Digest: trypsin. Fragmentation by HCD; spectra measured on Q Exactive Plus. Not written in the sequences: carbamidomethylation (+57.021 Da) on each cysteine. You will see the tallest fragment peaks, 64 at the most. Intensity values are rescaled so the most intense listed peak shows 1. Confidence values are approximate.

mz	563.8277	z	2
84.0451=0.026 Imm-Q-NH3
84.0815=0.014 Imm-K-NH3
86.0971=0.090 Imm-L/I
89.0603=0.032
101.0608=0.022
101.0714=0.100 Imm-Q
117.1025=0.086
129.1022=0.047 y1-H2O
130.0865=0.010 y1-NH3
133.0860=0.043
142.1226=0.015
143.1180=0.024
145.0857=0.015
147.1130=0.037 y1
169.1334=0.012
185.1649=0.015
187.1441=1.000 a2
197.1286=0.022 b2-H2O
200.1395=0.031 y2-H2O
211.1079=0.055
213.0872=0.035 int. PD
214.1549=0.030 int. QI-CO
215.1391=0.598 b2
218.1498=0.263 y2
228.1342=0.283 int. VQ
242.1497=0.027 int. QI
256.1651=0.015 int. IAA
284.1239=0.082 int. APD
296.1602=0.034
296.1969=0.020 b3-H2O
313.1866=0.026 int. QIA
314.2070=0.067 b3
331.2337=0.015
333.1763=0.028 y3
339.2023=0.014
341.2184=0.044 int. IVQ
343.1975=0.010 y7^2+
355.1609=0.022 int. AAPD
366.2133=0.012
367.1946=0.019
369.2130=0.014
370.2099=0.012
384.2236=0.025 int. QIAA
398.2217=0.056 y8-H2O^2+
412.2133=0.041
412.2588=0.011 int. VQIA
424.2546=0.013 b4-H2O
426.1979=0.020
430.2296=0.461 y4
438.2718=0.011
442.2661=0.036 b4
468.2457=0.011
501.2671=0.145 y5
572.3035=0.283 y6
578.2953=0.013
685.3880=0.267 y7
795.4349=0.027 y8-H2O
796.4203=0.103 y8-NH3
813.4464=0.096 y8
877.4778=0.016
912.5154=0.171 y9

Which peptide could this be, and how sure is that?
TIVQIAAPDAK (firm)